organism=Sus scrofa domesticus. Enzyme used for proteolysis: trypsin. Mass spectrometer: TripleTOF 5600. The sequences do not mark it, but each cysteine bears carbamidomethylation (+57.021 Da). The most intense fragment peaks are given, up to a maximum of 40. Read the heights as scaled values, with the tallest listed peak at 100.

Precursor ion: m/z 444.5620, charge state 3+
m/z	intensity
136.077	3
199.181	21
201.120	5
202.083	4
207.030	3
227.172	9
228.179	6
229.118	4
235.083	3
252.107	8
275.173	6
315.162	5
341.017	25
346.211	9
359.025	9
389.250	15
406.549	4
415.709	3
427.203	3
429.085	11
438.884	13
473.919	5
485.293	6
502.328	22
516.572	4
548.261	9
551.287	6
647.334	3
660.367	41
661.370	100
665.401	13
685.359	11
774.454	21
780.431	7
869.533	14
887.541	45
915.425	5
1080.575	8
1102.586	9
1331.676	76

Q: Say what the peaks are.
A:
y(3) +TLR	389.250
y(4) +L	502.328
y(5) +Y	665.401
y(6) +D	780.431
y(9) +GDK	1080.575
y(10)+++ +H	406.549
b(2) +NH	252.107
b(2)-NH3	235.083
precursor-NH3+++	438.884
precursor	1331.676
immonium Y	136.077

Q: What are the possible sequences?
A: NHGDKDYLTLR (firm)